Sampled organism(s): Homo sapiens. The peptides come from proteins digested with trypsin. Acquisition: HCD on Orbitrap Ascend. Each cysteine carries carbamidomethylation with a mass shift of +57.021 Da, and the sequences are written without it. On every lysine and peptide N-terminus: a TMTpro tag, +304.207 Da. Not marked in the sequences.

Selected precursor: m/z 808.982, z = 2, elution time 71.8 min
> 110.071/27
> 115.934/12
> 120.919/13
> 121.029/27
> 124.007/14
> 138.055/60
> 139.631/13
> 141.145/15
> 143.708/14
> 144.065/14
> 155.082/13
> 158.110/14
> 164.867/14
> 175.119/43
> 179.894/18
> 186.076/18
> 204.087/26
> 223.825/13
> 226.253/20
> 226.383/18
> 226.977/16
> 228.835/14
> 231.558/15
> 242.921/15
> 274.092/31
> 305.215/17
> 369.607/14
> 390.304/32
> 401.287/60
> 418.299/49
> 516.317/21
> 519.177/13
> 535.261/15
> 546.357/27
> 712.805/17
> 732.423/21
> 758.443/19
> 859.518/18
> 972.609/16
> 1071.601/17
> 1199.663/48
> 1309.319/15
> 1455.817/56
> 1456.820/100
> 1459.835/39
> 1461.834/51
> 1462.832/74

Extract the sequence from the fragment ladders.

Precursor: m/z 808.982; charge: 2+; neutral mass: 1615.949 Da.

Reading from the C-terminal end, the y series starts at water plus a proton (19.018):
y1 175.119: +156.101 = R
y3 401.287: +226.168 = maybe L/I + L/I
y4 516.317: +115.030 = D
y6 758.443: +242.126 = tentatively E + L/I, order unknown
y(n) 1071.601: +313.158 = unidentified residues
y(n) 1199.663: +128.062 = Q
Gap from the last y ion to MH+: 417.29 = L/I with the terminal +304.21

b series, reading in from the N-terminus, initial value a proton (1.007):
b1 418.299: +417.292 = L/I with the terminal +304.21
b2 546.357: +128.058 = Q
b(n) 859.518: +313.161 = unidentified residues
b(n) 972.609: +113.091 = L/I

Given the precursor mass, the b ion at 972.609 and the y ion at 516.317 break bonds that are 129.04 apart: E

Combined: LQ[313.161 Da]LED[226.168 Da]R. These steps give only the mass of each gap. Each L may be isoleucine.

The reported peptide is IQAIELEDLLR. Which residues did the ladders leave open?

AIE accounts for the 313.161 gap (calc. 313.164).
LL accounts for the 226.168 gap (calc. 226.168).
Calculated mass 1615.947 Da; observed 1615.949 Da.

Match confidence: 99%
Assigned peaks:
| m/z | ion |
|---|---|
| 175.119 | y1 |
| 305.215 | tag ion |
| 390.304 | a1 |
| 401.287 | y3 |
| 418.299 | b1 |
| 516.317 | y4 |
| 546.357 | b2 |
| 758.443 | y6 |
| 859.518 | b5 |
| 972.609 | b6 |
| 1071.601 | y9 |
| 1199.663 | y10 |